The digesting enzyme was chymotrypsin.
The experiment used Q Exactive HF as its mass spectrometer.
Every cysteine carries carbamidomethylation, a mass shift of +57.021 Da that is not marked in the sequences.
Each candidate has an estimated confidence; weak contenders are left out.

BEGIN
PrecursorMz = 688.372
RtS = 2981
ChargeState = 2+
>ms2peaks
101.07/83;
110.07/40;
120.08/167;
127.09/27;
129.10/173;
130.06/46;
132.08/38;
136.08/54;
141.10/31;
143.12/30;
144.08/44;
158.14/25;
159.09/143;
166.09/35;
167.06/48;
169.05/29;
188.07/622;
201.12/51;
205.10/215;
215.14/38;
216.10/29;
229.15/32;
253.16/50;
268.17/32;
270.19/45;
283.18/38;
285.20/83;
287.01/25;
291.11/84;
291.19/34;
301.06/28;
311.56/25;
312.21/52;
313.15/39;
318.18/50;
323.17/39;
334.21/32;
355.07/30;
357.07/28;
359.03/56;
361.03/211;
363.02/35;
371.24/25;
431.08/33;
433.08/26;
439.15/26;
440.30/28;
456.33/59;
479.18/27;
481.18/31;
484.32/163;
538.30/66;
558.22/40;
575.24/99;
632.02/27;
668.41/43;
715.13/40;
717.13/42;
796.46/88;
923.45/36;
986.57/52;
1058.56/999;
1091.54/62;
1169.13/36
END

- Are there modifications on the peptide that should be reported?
  No reportable modification.

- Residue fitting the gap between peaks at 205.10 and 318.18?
  With a residue mass of 113.08, leucine or isoleucine (L/I) matches the gap of 113.08.

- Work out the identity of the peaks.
  205.10 is y1 +W; 318.18 is y2 +I; 270.19 is b2 +IR; 371.24 is b3 +T; 484.32 is b4 +L; 291.19 is b5 2+ +P; 668.41 is b6 +S; 796.46 is b7 +Q; 1058.56 is b9 +FD; 253.16 is b2-NH3; 456.33 is a4; 575.24 is PSQFD internal; 101.07 is Imm-Q; 120.08 is Imm-F; 159.09 is Imm-W

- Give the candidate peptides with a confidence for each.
  IRTLPSQFDIW (99%)

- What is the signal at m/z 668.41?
  What appears at m/z 668.41 is b6, namely the first 6 residues (IRTLPS), charge 1+.